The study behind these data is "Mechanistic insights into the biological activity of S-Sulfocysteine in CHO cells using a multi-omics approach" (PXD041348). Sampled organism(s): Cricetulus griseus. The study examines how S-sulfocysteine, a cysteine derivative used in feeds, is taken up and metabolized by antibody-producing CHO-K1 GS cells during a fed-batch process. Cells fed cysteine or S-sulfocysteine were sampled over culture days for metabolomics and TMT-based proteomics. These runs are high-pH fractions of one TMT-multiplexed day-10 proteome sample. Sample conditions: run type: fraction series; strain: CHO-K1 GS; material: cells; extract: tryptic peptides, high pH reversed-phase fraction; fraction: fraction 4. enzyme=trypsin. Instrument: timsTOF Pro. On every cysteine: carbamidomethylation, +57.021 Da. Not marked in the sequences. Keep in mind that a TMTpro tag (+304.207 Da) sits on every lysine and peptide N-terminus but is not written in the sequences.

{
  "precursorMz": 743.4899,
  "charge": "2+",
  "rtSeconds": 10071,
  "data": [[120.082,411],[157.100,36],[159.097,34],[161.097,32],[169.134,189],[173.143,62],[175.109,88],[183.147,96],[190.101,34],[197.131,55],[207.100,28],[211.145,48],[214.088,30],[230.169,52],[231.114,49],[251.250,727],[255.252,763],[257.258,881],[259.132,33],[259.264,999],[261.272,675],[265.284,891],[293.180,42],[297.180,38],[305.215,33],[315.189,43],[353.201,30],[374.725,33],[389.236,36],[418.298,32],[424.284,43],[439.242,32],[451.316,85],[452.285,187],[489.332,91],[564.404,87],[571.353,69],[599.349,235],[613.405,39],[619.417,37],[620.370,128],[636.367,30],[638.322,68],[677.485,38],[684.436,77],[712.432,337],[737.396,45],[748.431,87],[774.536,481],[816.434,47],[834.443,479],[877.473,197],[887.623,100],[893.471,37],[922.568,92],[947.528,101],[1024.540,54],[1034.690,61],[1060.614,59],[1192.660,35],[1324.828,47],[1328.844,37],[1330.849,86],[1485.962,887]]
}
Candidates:
1. FFLPLLK (85%)
2. something unlisted (15%)
Modifications: only the fixed ones; Formula: C63[13C]14H122N10[15N]4O14; Matched intensity: 29%; Cleavages seen: 6 of 6; Residues whose order the peaks leave open: none
Peak assignments: y1 +K 451.316, y2 +L 564.404, y3 +L 677.485, y4 +P 774.536, y5 +L 887.623, y6 +F 1034.690, b1 +F 452.285, b2 +F 599.349, b3 +L 712.432, b5 +PL 922.568, a1 424.284, a2 571.353, a3 684.436, precursor 1485.962, imm(F) 120.082, cleaved tag 305.215
Likely also present: LAMQEFM(+15.99)ILPVGASTFR (3+), giving b2 489.332, b3 620.370, y6 638.322, y7 737.396, b4 748.431, y8 834.443, b5 877.473, y9 947.528, b6 1024.540, y10 1060.614